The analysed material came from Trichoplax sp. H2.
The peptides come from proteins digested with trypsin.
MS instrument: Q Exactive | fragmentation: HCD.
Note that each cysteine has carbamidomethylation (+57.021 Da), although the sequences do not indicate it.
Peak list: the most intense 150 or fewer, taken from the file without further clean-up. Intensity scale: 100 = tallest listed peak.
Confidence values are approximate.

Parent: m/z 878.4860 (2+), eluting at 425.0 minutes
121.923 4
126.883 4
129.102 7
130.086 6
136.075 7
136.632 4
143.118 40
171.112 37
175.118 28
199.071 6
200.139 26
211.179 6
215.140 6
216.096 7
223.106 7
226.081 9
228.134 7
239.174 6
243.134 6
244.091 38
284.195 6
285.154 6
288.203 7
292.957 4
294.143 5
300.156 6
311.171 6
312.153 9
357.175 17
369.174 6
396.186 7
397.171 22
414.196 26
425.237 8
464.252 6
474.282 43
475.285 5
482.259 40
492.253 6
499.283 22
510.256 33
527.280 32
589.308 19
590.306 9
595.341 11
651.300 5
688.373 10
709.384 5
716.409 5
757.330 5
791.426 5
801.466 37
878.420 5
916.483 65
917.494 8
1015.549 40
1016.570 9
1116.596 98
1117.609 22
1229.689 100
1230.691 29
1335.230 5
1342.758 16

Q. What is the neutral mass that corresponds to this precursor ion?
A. 1754.957 Da, which is the difference m/z − 1.00728 multiplied by 2.

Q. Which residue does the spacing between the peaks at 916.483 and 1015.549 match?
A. Difference 99.066, in line with valine (V) (residue mass 99.068).

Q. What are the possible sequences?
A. GLENIITVDIVDWLR, 0.99

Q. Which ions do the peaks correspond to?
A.
- 175.118: y1
- 288.203: y2
- 474.282: y3
- 589.308: y4
- 688.373: y5
- 801.466: y6
- 916.483: y7
- 1015.549: y8
- 1116.596: y9
- 1229.689: y10
- 1342.758: y11
- 171.112: b2
- 300.156: b3
- 414.196: b4
- 527.280: b5
- 499.283: y8-H2O²⁺
- 396.186: b4-H2O
- 397.171: b4-NH3
- 510.256: b5-NH3
- 143.118: a2
- 200.139: NI-CO internal
- 215.140: IT internal
- 216.096: EN-CO internal
- 226.081: EN-H2O internal
- 228.134: NI internal
- 243.134: LE internal
- 244.091: EN internal
- 357.175: LEN internal
- 475.285: y3 M+1
- 590.306: y4 M+1
- 917.494: y7 M+1
- 1117.609: y9 M+1
- 1230.691: y10 M+1

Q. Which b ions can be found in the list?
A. b2, b3, b4 and b5.

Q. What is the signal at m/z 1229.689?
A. m/z 1229.689 corresponds to y10, i.e. the last 10 residues (ITVDIVDWLR), charge 1+.

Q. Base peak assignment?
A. Identity of m/z 1229.689: y10 - the last 10 residues (ITVDIVDWLR), charge 1+.

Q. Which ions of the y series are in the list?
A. y1, y2, y3, y4, y5, y6, y7, y8, y9, y10 and y11.